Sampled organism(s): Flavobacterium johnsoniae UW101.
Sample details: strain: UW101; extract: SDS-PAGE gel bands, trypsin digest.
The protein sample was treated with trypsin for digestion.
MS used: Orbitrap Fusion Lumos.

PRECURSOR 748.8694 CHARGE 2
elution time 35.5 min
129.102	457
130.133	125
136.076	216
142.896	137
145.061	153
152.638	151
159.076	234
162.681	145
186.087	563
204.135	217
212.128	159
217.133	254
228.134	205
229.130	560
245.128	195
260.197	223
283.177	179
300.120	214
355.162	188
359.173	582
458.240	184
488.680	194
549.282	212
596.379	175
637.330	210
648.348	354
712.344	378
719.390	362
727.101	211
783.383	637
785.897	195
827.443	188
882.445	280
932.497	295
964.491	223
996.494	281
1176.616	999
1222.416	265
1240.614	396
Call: AGGAPFNVAYNLM[Oxidation]R (prob. 99%)
Mods: oxidation on M13
Molecular formula: C66H101N19O19S
Theoretical neutral mass: 1495.7242 Da
Bond coverage: 7 of 13
Protein: PfkB domain protein (Fjoh_4043, A5FCM4)
Position in protein: 27-40
Fragment ions:
129.102	457 <n/a>
130.133	125 <n/a>
136.076	216 <Y immonium>
142.896	137 <n/a>
145.061	153 <n/a>
152.638	151 <n/a>
159.076	234 <n/a>
162.681	145 <n/a>
186.087	563 <b3>
204.135	217 <n/a>
212.128	159 <n/a>
217.133	254 <n/a>
228.134	205 <n/a>
229.130	560 <n/a>
245.128	195 <n/a>
260.197	223 <n/a>
283.177	179 <n/a>
300.120	214 <n/a>
355.162	188 <n/a>
359.173	582 <int PFN>
458.240	184 <int PFNV>
488.680	194 <n/a>
549.282	212 <y4>
596.379	175 <n/a>
637.330	210 <n/a>
648.348	354 <y5-CH4SO>
712.344	378 <y5>
719.390	362 <n/a>
727.101	211 <n/a>
783.383	637 <y6>
785.897	195 <n/a>
827.443	188 <n/a>
882.445	280 <y7>
932.497	295 <y8-CH4SO>
964.491	223 <n/a>
996.494	281 <y8>
1176.616	999 <y10-CH4SO>
1222.416	265 <n/a>
1240.614	396 <y10>